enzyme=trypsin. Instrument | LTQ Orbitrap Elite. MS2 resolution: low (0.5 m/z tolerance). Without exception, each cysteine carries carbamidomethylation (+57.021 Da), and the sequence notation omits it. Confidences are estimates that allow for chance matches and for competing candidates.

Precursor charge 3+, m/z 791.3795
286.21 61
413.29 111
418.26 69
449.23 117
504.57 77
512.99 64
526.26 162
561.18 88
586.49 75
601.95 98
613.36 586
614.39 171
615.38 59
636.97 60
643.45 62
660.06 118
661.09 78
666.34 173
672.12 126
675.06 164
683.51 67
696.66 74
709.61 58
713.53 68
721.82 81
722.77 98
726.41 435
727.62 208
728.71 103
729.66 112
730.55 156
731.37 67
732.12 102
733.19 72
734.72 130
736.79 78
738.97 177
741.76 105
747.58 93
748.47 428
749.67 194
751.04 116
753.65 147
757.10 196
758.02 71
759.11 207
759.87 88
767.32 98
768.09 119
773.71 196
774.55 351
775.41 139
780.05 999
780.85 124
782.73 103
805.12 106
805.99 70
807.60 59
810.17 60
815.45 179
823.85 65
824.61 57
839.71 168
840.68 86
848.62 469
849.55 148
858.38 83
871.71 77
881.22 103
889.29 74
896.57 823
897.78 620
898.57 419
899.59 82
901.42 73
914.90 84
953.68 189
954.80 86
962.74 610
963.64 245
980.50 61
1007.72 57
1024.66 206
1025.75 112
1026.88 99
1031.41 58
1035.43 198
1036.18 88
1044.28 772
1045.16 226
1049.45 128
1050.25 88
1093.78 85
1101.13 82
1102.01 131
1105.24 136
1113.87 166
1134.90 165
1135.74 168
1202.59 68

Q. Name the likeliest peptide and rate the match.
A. NGNYEVSHEGNFQGLLSLHEK
Chance of being right: 0.99

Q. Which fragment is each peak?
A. [(896.57, "y8"), (1044.28, "y18(2+)"), (962.74, "y17(2+)"), (613.36, "y5"), (848.62, "y15(2+)"), (726.41, "y6"), (1024.66, "y9"), (738.97, "b13(2+)"), (614.39, "y5 13C"), (839.71, "y7 or y15-18(2+)"), (1113.87, "b20(2+)"), (675.06, "b12(2+)"), (526.26, "y4"), (672.12, "y12(2+)"), (449.23, "b4"), (1025.75, "y9 13C"), (413.29, "y3"), (805.12, "y14(2+)"), (767.32, "b14(2+)"), (561.18, "b5-17"), (1101.13, "y19(2+)"), (586.49, "y10(2+)"), (901.42, "b8"), (823.85, "b15(2+)"), (512.99, "y9(2+)"), (643.45, "y11(2+)"), (980.50, "b18(2+)"), (286.21, "b3")]

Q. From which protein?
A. Voltage-dependent anion-selective channel (25N14.5, Q586M2), residues 103 to 123.

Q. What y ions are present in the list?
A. y3, y4, y5, y6, y8, y9, y10, y11, y12, y14, y15, y17, y18 and y19.

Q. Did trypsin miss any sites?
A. No.